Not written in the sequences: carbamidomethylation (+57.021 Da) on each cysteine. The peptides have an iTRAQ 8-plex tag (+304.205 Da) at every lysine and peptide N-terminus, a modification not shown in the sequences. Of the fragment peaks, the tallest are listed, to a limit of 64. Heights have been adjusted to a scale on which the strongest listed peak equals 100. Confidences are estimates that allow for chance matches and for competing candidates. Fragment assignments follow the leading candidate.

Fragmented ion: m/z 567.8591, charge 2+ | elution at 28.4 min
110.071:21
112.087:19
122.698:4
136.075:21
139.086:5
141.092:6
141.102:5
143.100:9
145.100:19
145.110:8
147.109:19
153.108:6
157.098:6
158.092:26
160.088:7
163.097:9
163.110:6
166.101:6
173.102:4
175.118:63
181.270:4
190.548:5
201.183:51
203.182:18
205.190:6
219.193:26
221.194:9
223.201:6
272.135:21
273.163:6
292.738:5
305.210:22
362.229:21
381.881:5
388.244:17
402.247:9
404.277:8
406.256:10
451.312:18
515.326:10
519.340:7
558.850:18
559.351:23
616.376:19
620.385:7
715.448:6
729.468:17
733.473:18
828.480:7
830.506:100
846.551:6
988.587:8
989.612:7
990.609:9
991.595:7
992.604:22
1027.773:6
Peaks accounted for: 175.118 = y1, 158.092 = y1-NH3, 559.351 = precursor-NH3++, 305.210 = tag ion, 272.135 = y2-NH3, 112.087 = imm R-NH3, 616.376 = y5, 558.850 = precursor-H2O++, 733.473 = b4, 729.468 = y6, 515.326 = y4, 406.256 = b1, 402.247 = y3, 519.340 = b2, 620.385 = b3, 715.448 = b4-H2O, 846.551 = b5
First choice: TLTLINR
Probability: 99%
Modified residues: only the fixed ones
Calculated monoisotopic mass: 1133.7075 Da
Matched intensity: 36%
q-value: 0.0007
Measured neutral mass: 1133.704 Da
Residues the ladder does not order: none

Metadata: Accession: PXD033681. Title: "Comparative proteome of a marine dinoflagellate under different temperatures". The sample analysed here came from Prorocentrum donghaiense. Sample conditions: material: cells; medium: K medium in filtered seawater (30 psu); itraq mix: 19, 22, 25 and 28 °C, two biological replicates each. The digesting enzyme was trypsin. Mass spectrometer: Q Exactive. Fragmentation method: HCD.